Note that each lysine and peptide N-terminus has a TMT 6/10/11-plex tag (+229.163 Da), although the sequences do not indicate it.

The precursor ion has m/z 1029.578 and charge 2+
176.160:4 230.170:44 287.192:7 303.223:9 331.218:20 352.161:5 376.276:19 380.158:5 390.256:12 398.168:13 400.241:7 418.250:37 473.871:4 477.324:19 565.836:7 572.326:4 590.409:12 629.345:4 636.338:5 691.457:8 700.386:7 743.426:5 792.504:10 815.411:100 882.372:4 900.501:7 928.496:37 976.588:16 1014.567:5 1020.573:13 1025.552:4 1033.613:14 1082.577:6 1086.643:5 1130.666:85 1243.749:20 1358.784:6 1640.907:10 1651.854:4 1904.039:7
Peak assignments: 376.276 y1 +K; 477.324 y2 +T; 590.409 y3 +L; 691.457 y4 +T; 792.504 y5 +T; 976.588 y7 +PS; 1033.613 y8 +G; 1130.666 y9 +P; 565.836 y9 2+; 1243.749 y10 +L; 1358.784 y11 +D; 1640.907 y15; 331.218 b1 +T; 418.250 b2 +S; 572.326 b4 +PG; 629.345 b5 +G; 700.386 b6 +A; 815.411 b7 +D; 928.496 b8 +L; 1025.552 b9 +P; 1082.577 b10 +G; 400.241 b2-H2O; 303.223 a1; 390.256 a2; 900.501 a8; 1020.573 p-H2O 2+; 398.168 internal PGGAD; 230.170 intact tag
Plausible peptides:
- TSPGGADLPGPSTTLTK [99%]
Formula: C84[13C]8H154N20[15N]2O30
Bond coverage: 14 of 16
Precursor neutral mass: 2057.141 Da
Order not fixed by the main ion series: P3-G4, P11-S12

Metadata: The material is from Canis lupus familiaris. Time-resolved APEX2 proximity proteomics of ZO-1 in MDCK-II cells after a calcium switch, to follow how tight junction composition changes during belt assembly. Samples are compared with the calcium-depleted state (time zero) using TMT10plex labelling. Recorded for this sample: strain: MDCK-II. Digestion: trypsin. For these measurements the instrument was Orbitrap Fusion Lumos.